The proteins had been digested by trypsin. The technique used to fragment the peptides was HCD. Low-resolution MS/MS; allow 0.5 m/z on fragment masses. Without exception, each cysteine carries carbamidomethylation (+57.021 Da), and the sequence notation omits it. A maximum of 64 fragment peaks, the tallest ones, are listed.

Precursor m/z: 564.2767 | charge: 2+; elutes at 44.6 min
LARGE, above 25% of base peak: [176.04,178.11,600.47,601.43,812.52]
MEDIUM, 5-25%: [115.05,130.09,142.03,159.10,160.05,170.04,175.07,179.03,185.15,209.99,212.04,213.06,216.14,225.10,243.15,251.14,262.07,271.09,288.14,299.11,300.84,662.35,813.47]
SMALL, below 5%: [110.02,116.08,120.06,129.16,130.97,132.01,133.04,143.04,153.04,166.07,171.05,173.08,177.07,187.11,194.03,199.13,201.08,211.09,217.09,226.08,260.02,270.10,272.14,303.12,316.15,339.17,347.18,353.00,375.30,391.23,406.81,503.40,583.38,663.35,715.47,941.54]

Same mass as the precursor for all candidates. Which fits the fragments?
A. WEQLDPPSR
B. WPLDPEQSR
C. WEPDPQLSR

C

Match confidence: near certain
Fragment assignments: 600.47 = y5, 601.43 = y5 M+1, 812.52 = y7, 262.07 = y2, 300.84 = y5²⁺, 813.47 = y7 M+1, 175.07 = y1, 288.14 = a2, 316.15 = b2, 583.38 = y5-NH3, 715.47 = y6, 503.40 = y4, 375.30 = y3, 941.54 = y8